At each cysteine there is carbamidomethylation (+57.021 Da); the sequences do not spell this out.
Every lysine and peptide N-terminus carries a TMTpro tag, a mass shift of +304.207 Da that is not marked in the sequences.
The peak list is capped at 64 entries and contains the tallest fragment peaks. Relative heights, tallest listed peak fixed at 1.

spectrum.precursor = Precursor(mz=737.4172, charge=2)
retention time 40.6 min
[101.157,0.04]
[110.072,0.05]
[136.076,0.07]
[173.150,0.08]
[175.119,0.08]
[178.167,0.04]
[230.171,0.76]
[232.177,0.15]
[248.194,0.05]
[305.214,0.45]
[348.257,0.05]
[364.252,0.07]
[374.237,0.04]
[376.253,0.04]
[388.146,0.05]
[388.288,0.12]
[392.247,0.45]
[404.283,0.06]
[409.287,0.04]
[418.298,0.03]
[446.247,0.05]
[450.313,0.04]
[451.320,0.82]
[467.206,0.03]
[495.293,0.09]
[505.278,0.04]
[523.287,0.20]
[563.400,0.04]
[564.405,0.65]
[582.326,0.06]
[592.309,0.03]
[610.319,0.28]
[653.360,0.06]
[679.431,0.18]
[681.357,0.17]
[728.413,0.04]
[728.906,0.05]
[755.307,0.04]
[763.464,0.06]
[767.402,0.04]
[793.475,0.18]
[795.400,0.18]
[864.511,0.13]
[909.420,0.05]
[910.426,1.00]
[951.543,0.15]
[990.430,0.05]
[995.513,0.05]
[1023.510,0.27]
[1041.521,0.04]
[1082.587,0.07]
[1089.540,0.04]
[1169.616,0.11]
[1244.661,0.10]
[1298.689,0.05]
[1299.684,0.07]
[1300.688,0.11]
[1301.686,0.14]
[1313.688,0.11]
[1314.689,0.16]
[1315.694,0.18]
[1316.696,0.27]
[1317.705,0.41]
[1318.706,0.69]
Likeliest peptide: SMSANDIK
Posterior probability: 99%
Modified residues: only the fixed ones | Formula: C50[13C]14H110N12[15N]4O20S | Error: +3.0 ppm | Share of listed intensity explained: 56% | Bonds covered: 7 of 7 | Termini: one end was not made by the enzyme | Order taken from the database: none
Annotated peaks: tag ion (305.21), a1+ (364.25), int(SAND) (388.15), b1+ (392.25), y1+ (451.32), a2+ (495.29), b2-H2O+ (505.28), b2+ (523.29), y2+ (564.41), a3+ (582.33), b3-H2O+ (592.31), b3+ (610.32), a4+ (653.36), y3+ (679.43), b4+ (681.36), p-H2O++ (728.41), p-NH3++ (728.91), a5+ (767.40), y4+ (793.48), b5+ (795.40), y5+ (864.51), b6+ (910.43), y6+ (951.54), a7+ (995.51), b7+ (1023.51), y7+ (1082.59)

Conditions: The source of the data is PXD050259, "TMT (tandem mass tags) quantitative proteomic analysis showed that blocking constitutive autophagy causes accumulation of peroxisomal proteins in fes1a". Sampled organism(s): Arabidopsis thaliana. The sample: material: seedlings; medium: MS solid medium. Protease used: trypsin. Instrument and fragmentation method: Q Exactive HF, HCD.